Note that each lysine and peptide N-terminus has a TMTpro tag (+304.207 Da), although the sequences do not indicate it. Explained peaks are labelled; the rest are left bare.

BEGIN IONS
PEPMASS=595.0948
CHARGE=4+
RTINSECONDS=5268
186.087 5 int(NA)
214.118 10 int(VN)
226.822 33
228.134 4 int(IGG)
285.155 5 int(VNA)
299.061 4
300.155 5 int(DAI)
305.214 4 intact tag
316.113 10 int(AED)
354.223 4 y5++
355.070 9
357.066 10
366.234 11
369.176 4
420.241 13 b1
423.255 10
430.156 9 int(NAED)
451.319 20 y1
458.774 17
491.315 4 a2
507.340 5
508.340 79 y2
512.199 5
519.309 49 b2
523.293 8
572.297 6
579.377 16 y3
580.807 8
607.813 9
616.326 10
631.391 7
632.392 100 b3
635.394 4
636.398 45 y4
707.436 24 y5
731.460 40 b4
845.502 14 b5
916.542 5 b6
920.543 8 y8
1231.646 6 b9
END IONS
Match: DVIVNAEDAIIGGVAGAGK 0.99
Modified residues: only the fixed ones
Chemical formula: C92[13C]14H179N23[15N]4O33
Intensity explained: 75%
Backbone bonds with an ion: 13 of 18
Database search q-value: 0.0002
Stretches of unproven order: E7-A9, G12-V14

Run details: The sample derives from Bdellovibrio bacteriovorus HD100. Conditions of this sample: strain: HD100 and K-12 MG1655; material: cell pellet; genotype: wild type; medium: Ca/HEPES buffer. The proteins were cleaved with trypsin. Acquisition was done on Orbitrap Fusion Lumos.